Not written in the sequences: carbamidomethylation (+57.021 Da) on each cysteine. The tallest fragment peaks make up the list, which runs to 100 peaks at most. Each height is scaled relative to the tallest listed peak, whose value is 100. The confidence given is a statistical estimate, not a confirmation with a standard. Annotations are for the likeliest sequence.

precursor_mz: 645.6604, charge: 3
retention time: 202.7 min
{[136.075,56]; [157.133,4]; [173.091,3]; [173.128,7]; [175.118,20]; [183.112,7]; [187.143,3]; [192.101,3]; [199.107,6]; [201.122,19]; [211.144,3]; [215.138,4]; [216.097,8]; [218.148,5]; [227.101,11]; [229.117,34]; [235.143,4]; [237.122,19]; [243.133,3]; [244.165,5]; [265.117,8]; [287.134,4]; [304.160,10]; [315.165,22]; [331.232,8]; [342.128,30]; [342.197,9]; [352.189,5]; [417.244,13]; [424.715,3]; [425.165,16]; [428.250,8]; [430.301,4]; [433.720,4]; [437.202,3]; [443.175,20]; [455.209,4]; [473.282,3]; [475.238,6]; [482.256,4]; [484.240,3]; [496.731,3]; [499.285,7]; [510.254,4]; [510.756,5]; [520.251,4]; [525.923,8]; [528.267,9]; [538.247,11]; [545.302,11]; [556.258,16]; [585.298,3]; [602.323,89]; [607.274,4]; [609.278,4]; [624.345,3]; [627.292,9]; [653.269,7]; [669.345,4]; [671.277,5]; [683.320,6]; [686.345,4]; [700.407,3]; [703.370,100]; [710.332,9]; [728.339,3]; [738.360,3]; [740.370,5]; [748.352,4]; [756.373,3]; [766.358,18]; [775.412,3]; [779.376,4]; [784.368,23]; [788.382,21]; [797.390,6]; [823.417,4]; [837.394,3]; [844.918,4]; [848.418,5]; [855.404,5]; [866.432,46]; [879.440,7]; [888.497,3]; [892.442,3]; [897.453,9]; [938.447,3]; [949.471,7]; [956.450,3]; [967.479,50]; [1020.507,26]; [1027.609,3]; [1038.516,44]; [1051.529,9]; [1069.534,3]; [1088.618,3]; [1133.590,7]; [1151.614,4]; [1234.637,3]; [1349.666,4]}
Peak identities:
y(1) 175.118
y(2) 304.160
y(3) 417.244
y(4) 545.302
y(5) 602.323
y(6) 703.370
y(6)++ 352.189
y(7) 866.432
y(7)++ 433.720
y(8) 967.479
y(8)++ 484.240
y(9) 1038.516
y(14)++ 797.390
b(2) 229.117
b(3) 342.197
b(6) 683.320
b(7) 784.368
b(8) 897.453
b(10) 1069.534
y(2)-NH3 287.134
y(5)-NH3 585.298
y(6)-NH3 686.345
y(7)-H2O 848.418
y(7)-H2O++ 424.715
y(8)-H2O 949.471
y(8)-H2O++ 475.238
y(9)-H2O 1020.507
y(9)-H2O++ 510.756
y(10)-H2O 1133.590
y(11)-H2O 1234.637
y(12)-H2O 1349.666
y(14)-H2O++ 788.382
y(15)-H2O++ 844.918
b(7)-H2O 766.358
b(8)-H2O 879.440
b(10)-H2O 1051.529
a(2) 201.122
a(7) 756.373
internal AT 173.091
internal TI-CO 187.143
internal PE-CO 199.107
internal LP 211.144
internal TI 215.138
internal PE 227.101
internal TY-CO 237.122
internal LE 243.133
internal TY 265.117
internal PED 342.128
internal ATYT 437.202
internal PEDT 443.175
internal DLPE 455.209
internal PEDTI 556.258
internal PEDTIA 627.292
immonium Y 136.075
Putative IDs:
- LDLPEDTIATYTGQLER: 99%
Molecular formula: C84H135N21O31; Calculated monoisotopic mass: 1933.9633 Da; Precursor mass error: -2.0 ppm

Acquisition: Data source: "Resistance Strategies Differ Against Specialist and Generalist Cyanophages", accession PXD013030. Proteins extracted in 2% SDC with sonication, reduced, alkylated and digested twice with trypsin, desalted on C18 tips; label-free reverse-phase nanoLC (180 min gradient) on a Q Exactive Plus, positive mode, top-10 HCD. Sample conditions: organism: Synechococcus; treatment: cyanophage infection. Proteins were cut into peptides with trypsin. Fragmentation | HCD.